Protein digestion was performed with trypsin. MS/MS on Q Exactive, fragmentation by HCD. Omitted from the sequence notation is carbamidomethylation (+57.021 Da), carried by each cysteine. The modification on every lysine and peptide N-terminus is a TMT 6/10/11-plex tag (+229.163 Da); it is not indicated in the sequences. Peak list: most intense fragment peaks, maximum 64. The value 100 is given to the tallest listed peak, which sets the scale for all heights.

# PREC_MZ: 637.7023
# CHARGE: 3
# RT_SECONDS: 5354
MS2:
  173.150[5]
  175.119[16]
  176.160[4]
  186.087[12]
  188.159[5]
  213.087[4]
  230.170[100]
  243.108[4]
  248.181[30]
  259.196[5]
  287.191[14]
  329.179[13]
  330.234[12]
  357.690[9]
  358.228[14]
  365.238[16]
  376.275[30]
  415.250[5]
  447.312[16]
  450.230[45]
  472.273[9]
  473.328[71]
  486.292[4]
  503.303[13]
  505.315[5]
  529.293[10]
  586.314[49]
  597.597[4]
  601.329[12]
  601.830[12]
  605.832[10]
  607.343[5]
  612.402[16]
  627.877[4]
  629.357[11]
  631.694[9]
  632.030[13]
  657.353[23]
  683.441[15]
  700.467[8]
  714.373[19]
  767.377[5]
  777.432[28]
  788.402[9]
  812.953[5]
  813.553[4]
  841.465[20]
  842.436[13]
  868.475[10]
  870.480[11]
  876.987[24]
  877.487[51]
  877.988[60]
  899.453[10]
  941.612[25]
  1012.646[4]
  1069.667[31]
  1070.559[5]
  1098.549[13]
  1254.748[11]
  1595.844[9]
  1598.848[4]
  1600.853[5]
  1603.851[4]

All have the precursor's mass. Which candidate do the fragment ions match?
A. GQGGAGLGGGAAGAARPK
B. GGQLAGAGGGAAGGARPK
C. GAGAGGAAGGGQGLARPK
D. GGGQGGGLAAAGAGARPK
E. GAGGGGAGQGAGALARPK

E, which is GAGGGGAGQGAGALARPK. A count of matched b and y ions gives 11 for A, 7 for B, 11 for C, 7 for D and 22 for E.

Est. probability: 0.99
Fragment annotation:
mz,ion
186.087,internal-GQ
230.170,cleaved tag
243.108,internal-GQG
259.196,a1
287.191,b1
330.234,a2
358.228,b2
376.275,y1
415.250,b3
472.273,b4
473.328,y2
529.293,b5
586.314,b6
612.402,y3-NH3
627.877,y11++
629.357,a7
631.694,precursor-H2O+++
632.030,precursor-NH3+++
657.353,b7
683.441,y4-NH3
700.467,y4
714.373,b8
777.432,y16++
812.953,y17++
813.553,y5
842.436,b9
899.453,b10
941.612,y7
1012.646,y8
1069.667,y9
1070.559,a13
1098.549,b13
1254.748,y11